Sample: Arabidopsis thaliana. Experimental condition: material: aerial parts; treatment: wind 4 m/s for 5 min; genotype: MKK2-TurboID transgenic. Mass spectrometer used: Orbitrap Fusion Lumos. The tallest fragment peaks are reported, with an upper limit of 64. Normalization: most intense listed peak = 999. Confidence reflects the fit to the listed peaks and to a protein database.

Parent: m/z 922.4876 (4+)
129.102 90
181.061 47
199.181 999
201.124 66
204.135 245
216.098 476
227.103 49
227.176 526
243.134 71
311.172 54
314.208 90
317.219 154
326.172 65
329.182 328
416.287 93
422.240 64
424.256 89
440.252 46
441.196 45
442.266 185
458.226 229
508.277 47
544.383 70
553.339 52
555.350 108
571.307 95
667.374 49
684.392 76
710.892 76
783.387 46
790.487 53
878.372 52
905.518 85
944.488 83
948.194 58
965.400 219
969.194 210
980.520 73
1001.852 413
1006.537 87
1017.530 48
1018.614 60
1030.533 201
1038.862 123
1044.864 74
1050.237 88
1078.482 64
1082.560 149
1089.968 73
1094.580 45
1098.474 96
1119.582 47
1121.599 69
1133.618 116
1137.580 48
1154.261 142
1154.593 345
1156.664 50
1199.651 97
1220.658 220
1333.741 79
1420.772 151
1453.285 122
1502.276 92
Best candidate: IISQLEPEVLS(ph)PIKPADDQLSLSDLDM(ox)VKVIGK 0.99
Molecular formula: C160H273N38O56PS
Precursor error: +2.0 ppm
From protein: Mitogen-activated protein kinase kinase 2 (MKK2, Q9S7U9)
Protein positions: 46-78
Organism: Arabidopsis thaliana
Precursor neutral mass: 3685.921 Da
Fragment annotation:
- 204.135: y2
- 317.219: y3
- 416.287: y4
- 544.383: y5
- 790.487: y7
- 905.518: y8
- 1133.618: y10
- 1220.658: y11
- 1333.741: y12
- 667.374: y12++
- 1420.772: y13
- 710.892: y13++
- 1030.533: y19++
- 1094.580: y20++
- 1199.651: y22++
- 1502.276: y27++
- 1001.852: y27+++
- 1044.864: y28+++
- 1082.560: y29+++
- 1154.261: y31+++
- 227.176: b2
- 314.208: b3
- 442.266: b4
- 555.350: b5
- 684.392: b6
- 129.102: y1-H2O
- 1156.664: y11-CH4SO
- 1453.285: y27-H3PO4++
- 424.256: b4-H2O
- 199.181: a2
- 201.124: internal-IS
- 216.098: internal-SQ
- 227.103: internal-EP
- 243.134: internal-LE
- 311.172: internal-ISQ-H2O
- 326.172: internal-PEV
- 329.182: internal-ISQ
- 458.226: internal-SQLE
- 1154.593: y31+++ iso1